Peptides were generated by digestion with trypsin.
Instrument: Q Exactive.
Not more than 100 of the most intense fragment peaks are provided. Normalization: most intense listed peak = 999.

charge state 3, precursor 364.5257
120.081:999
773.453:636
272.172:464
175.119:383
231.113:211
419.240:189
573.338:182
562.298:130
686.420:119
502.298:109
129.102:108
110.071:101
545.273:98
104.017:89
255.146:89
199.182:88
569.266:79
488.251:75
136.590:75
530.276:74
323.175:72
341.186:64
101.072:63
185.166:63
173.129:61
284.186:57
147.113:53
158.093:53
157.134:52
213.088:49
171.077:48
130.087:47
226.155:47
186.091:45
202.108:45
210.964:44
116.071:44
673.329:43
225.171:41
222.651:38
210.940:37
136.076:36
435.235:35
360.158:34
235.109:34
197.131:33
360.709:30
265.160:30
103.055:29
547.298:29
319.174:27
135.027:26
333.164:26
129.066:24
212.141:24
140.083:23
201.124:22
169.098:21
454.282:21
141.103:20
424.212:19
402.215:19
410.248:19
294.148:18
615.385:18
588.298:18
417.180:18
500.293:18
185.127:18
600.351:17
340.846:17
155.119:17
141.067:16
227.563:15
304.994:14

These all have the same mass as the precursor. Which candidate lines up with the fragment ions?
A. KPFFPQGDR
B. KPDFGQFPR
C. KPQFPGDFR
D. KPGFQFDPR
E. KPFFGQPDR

B - KPDFGQFPR. b and y ions matched: 2 for A, 10 for B, 2 for C, 4 for D and 2 for E.

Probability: 0.99
Peak assignments: y1 175.119 | y2 272.172 | y2^2 136.590 | y3 419.240 | y4 547.298 | b2 226.155 | b3 341.186 | b4 488.251 | b5 545.273 | b6 673.329 | y1-NH3 158.093 | y2-NH3 255.146 | y3-NH3 402.215 | y4-NH3 530.276 | y5-NH3^2 294.148 | b3-H2O 323.175 | int. PD 213.088 | int. PDF 360.158 | int. PDFG 417.180 | imm Q 101.072 | imm F 120.081